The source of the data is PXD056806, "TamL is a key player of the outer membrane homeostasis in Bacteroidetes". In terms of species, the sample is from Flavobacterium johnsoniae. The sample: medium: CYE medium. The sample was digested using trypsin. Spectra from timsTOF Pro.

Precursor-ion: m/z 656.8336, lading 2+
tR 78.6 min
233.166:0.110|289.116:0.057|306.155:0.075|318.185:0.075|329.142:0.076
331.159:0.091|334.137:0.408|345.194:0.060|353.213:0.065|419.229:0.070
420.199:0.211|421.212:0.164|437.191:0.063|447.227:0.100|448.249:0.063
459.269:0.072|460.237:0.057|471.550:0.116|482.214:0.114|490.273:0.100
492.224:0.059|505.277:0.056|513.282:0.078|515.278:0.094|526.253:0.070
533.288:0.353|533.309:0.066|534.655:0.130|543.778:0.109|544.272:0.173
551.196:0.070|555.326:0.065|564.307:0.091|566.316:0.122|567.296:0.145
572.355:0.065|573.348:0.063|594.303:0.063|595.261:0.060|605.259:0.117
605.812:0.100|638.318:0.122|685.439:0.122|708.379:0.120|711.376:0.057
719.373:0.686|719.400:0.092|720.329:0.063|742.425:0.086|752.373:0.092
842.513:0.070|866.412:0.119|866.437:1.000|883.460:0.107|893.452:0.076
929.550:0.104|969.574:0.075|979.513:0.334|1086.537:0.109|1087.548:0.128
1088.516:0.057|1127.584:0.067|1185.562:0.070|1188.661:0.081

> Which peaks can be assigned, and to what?
533.288: y(5); 719.373: y(6) +W; 866.437: y(7) +F; 979.513: y(8) +I; 490.273: y(8)(2+); 334.137: b(3) +GEF; 447.227: b(4) +I; 594.303: b(5) +F; 893.452: b(7) +WL; 331.159: y(3)-H2O; 515.278: y(5)-H2O; 419.229: a(4)

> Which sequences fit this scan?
{"GEFIFWLADSK": "99%"}

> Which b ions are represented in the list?
b3, b4, b5 and b7.

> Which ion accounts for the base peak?
Assignment for m/z 866.437: y(7), i.e. the last 7 residues (FWLADSK), charge 1+.

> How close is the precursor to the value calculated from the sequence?
The error is +2.1 ppm, given a calculated m/z of 656.8322.